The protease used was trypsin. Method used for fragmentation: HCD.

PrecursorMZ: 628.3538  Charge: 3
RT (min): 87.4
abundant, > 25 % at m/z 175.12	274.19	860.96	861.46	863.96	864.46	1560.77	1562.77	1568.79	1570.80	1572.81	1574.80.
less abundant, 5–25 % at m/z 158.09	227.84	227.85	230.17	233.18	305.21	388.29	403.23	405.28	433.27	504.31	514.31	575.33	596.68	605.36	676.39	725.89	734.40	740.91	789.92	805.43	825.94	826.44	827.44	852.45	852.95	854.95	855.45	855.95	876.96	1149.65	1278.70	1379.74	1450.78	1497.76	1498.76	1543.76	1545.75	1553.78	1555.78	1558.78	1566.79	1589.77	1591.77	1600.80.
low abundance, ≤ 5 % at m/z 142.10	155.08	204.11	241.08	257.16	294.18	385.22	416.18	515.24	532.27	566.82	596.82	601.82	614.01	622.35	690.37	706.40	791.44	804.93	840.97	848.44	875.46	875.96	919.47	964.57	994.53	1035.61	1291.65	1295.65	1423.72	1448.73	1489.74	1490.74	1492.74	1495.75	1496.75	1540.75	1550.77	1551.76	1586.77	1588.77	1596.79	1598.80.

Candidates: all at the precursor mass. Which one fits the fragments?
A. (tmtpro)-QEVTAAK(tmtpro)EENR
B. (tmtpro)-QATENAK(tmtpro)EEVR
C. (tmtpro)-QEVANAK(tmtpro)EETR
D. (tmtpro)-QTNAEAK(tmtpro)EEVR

B = (tmtpro)-QATENAK(tmtpro)EEVR. Matching b and y ions: 4 for A, 22 for B, 4 for C and 14 for D.

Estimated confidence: 99%
Fragment ions: 274.19: y2 | 175.12: y1 | 805.43: b9^2 | 1450.78: y10 | 305.21: intact tag | 433.27: b1 | 403.23: y3 | 1379.74: y9 | 158.09: y1-17 | 734.40: b4 | 605.36: b3 | 676.39: b7^2 | 504.31: b2 | 575.33: y7^2 | 725.89: y10^2 | 740.91: b8^2 | 405.28: a1 | 1149.65: y7 | 1278.70: y8 | 848.44: b5 | 919.47: b6 | 1035.61: y6 | 622.35: prec-18^3 | 257.16: y2-17 | 690.37: y9^2 | 964.57: y5 | 532.27: y4 | 385.22: y3-18 | 515.24: y4-17 | 416.18: ATEN internal | 566.82: y7-17^2 | 706.40: a4